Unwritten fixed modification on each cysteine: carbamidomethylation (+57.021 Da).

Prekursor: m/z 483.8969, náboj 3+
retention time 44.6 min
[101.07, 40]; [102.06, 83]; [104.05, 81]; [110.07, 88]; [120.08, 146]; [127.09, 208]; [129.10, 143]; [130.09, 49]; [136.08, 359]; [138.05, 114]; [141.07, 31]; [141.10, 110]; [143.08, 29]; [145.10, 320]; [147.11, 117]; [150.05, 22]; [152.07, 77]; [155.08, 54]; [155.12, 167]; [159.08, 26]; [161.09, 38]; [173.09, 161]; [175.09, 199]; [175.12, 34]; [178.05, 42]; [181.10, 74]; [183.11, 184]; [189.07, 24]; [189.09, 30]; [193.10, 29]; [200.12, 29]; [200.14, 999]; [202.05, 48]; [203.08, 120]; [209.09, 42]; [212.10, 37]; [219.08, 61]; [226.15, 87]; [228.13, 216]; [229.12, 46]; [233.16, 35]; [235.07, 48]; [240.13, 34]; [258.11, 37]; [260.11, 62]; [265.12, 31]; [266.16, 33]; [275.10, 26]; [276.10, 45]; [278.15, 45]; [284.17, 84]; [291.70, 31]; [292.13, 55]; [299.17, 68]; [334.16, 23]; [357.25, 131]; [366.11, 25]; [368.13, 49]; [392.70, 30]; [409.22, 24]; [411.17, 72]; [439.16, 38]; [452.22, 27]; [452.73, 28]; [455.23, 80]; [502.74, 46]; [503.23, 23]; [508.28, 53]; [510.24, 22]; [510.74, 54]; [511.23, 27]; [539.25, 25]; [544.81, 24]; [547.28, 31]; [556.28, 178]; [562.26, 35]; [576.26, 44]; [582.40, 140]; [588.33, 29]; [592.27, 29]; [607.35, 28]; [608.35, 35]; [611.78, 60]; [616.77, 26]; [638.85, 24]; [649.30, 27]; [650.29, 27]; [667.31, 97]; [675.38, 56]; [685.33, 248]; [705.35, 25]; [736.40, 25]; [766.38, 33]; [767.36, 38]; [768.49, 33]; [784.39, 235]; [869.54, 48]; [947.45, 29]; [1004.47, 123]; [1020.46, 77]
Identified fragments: 147.11 y1; 284.17 y2; 455.23 y4; 556.28 y5; 685.33 y6; 784.39 y7; 392.70 y7++; 947.45 y8; 1004.47 y9; 502.74 y9++; 576.26 y10++; 611.78 y11++; 228.13 b2; 299.17 b3; 503.23 b5; 129.10 y1-H2O; 130.09 y1-NH3; 266.16 y2-H2O; 539.25 y5-NH3; 667.31 y6-H2O; 334.16 y6-H2O++; 766.38 y7-H2O; 767.36 y7-NH3; 200.14 a2; 141.07 internal TG-H2O; 159.08 internal TG; 219.08 internal AM[Oxidation]; 229.12 internal VE; 276.10 internal AM[Oxidation]G; 368.13 internal M[Oxidation]GY; 439.16 internal AM[Oxidation]GY; 102.06 imm E; 104.05 imm M; 110.07 imm H; 136.08 imm Y
Leading candidate: NIAM[Oxidation]GYVETGNHK [secure]
Mods: oxidation on M4
Molecular formula: C61H96N18O21S
Calculated monoisotopic mass: 1448.6718 Da
Cleavages seen: 10 of 12
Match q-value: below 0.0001
Protein match: Aminomethyltransferase, mitochondrial (AXG93_1474s1190, A0A176WBQ4)
Location: 791-803
Organism: Marchantia polymorpha
Measured neutral mass: 1448.669 Da

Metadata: The sample derives from Marchantia polymorpha. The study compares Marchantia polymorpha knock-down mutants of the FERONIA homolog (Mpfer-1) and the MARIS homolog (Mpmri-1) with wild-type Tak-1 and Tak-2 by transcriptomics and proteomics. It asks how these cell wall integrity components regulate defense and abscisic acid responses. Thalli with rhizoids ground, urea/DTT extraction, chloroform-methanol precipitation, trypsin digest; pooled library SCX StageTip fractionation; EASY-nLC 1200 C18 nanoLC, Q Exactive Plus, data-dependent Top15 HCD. Sample conditions: run type: fraction series; material: thallus with rhizoids; pooled conditions: Tak-1, Tak-2, Mpfer-1, Mpmri-1; extract: strong cation exchange fractionation; fraction: SCX fraction 8. Proteins were subjected to digestion with trypsin. Precursors were fragmented using HCD; instrument: Q Exactive Plus.